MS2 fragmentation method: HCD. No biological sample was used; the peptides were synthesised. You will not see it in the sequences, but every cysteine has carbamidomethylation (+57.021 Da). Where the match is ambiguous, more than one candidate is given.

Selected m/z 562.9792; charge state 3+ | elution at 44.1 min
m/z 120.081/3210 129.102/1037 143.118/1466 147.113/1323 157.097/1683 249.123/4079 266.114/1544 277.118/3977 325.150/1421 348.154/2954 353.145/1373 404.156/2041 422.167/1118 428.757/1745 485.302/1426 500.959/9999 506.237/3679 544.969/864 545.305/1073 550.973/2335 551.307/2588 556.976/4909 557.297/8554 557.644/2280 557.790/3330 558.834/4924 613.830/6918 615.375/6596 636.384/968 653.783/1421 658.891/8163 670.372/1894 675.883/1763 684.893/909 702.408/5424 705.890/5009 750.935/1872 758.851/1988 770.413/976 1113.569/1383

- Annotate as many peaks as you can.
  120.08 Imm-F | 129.10 y1-H2O | 147.11 y1 | 266.11 b3-H2O | 353.15 b4-H2O | 428.76 y7^2+ | 485.30 y8^2+ | 500.96 y13^3+ | 556.98 p-H2O^3+ | 558.83 y9^2+ | 615.38 y10^2+ | 658.89 y11^2+ | 702.41 y12^2+ | 750.94 y13^2+

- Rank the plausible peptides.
  EGPSSLFIHMKSILK
Match confidence: 99%